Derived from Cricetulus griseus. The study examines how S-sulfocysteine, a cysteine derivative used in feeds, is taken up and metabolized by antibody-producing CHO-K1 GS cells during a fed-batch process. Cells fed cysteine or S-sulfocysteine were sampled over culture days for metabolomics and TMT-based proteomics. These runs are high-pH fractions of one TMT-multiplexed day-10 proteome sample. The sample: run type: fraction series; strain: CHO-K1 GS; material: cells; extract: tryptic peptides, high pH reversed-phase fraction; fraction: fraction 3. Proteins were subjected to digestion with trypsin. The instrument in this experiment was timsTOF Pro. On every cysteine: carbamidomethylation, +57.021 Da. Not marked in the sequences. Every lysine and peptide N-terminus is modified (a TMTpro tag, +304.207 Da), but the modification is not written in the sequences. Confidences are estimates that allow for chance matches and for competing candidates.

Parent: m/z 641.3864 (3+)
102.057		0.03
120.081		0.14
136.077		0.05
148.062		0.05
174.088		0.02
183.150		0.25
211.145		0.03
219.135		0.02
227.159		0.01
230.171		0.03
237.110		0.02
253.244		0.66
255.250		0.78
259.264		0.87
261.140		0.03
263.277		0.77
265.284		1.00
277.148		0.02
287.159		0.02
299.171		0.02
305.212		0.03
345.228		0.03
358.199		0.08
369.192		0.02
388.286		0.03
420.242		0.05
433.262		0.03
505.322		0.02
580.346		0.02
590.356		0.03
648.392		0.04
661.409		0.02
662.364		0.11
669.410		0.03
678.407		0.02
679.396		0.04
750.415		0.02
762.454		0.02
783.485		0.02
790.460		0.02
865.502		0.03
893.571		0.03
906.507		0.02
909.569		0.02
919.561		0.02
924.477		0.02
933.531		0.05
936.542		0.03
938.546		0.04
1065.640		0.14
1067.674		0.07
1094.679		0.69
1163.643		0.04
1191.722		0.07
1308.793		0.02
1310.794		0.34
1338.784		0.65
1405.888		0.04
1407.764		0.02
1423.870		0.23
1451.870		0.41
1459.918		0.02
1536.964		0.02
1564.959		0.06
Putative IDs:
1) DLEKPFLLPIE: 99%
Mods: only the fixed ones; Chemical formula: C79[13C]14H150N14[15N]4O24; Theoretical neutral mass: 1921.1421 Da; Error: -2.5 ppm; Share of listed intensity explained: 32%; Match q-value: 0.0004; Precursor neutral mass: 1921.137 Da; Cleavage: one end was not made by the enzyme
Peak assignments:
ion	m/z
b4	1094.679
b6	1338.784
b7	1451.870
a6	1310.794
imm F	120.081
b3	662.364
y3	358.199
b5	1191.722
b8	1564.959
y1	148.062
b1	420.242
cleaved tag	305.212
y2	261.140
a2	505.322
a8	1536.964